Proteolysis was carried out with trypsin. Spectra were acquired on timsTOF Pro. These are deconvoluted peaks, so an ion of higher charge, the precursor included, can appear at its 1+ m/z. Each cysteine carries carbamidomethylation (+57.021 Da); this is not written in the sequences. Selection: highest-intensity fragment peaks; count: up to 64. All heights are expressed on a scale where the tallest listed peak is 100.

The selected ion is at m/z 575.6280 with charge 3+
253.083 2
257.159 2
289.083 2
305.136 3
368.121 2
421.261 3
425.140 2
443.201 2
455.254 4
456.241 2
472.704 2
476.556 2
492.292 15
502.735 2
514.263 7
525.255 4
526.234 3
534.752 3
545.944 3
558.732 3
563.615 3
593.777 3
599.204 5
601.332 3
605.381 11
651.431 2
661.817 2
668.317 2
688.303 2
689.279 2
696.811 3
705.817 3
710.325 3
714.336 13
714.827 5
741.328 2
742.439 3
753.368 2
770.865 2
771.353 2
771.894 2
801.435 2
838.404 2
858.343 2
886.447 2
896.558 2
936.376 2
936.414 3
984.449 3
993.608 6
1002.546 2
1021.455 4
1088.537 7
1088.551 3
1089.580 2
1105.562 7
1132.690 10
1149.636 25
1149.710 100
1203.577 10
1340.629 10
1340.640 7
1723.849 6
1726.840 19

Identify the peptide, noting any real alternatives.
ALLSHDSGSDHLAFVR (almost certain)

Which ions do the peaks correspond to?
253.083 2 unknown
257.159 2 y2-NH3+
289.083 2 unknown
305.136 3 unknown
368.121 2 unknown
421.261 3 y3+
425.140 2 unknown
443.201 2 unknown
455.254 4 unknown
456.241 2 unknown
472.704 2 unknown
476.556 2 unknown
492.292 15 y4+
502.735 2 unknown
514.263 7 unknown
525.255 4 unknown
526.234 3 unknown
534.752 3 unknown
545.944 3 unknown
558.732 3 unknown
563.615 3 unknown
593.777 3 y11-NH3++
599.204 5 unknown
601.332 3 unknown
605.381 11 y5+
651.431 2 unknown
661.817 2 y12-H2O++
668.317 2 unknown
688.303 2 unknown
689.279 2 unknown
696.811 3 unknown
705.817 3 y13-NH3++
710.325 3 unknown
714.336 13 y13++
714.827 5 unknown
741.328 2 unknown
742.439 3 y6+
753.368 2 unknown
770.865 2 unknown
771.353 2 unknown
771.894 2 unknown
801.435 2 unknown
838.404 2 unknown
858.343 2 unknown
886.447 2 unknown
896.558 2 unknown
936.376 2 unknown
936.414 3 unknown
984.449 3 unknown
993.608 6 unknown
1002.546 2 unknown
1021.455 4 unknown
1088.537 7 unknown
1088.551 3 y10+
1089.580 2 unknown
1105.562 7 unknown
1132.690 10 unknown
1149.636 25 unknown
1149.710 100 unknown
1203.577 10 y11+
1340.629 10 y12+
1340.640 7 unknown
1723.849 6 unknown
1726.840 19 unknown